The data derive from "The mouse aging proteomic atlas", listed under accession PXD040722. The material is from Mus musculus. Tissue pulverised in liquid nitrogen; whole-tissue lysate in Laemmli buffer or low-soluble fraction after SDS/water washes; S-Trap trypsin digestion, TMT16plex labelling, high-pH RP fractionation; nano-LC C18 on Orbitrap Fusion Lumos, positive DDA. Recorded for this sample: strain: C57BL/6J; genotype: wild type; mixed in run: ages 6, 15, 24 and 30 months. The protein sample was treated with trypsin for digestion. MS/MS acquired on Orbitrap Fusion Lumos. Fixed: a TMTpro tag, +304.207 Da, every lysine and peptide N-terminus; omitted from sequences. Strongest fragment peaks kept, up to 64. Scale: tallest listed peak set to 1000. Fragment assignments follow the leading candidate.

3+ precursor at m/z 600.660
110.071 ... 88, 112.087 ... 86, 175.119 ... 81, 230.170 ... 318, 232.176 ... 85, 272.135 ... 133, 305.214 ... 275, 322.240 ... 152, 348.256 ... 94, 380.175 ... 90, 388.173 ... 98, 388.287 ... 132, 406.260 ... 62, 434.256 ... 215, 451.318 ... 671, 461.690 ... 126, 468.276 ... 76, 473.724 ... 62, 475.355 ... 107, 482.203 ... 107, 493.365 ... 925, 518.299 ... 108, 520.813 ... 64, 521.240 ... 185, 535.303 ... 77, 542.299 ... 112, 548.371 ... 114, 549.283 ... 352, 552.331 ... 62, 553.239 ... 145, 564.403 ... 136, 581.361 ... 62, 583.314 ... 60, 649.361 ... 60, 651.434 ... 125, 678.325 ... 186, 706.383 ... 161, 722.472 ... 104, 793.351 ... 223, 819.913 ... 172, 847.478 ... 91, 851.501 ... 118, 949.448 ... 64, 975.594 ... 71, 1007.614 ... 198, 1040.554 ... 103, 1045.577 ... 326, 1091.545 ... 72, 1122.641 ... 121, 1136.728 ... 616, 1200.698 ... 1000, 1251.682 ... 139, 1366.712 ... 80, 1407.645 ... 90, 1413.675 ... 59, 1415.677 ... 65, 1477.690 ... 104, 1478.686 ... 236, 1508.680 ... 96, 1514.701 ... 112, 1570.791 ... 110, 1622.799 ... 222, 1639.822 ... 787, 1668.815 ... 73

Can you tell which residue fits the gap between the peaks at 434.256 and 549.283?
gap=115.027; residue=aspartate (D); residue mass=115.027

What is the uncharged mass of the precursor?
M = (m/z − 1.00728) × 3 = 1798.958 Da.

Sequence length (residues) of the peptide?
10 residues long.

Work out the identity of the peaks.
112.087 [R-17 immonium], 305.214 [cleaved tag], 406.260 [a1], 434.256 [b1], 451.318 [y1], 549.283 [b2], 564.403 [y2], 651.434 [y3], 678.325 [b3], 722.472 [y4], 793.351 [b4], 949.448 [b5], 1007.614 [y6], 1122.641 [y7], 1251.682 [y8], 1366.712 [y9]

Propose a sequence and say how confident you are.
EDEDREASLK (confidence 99%)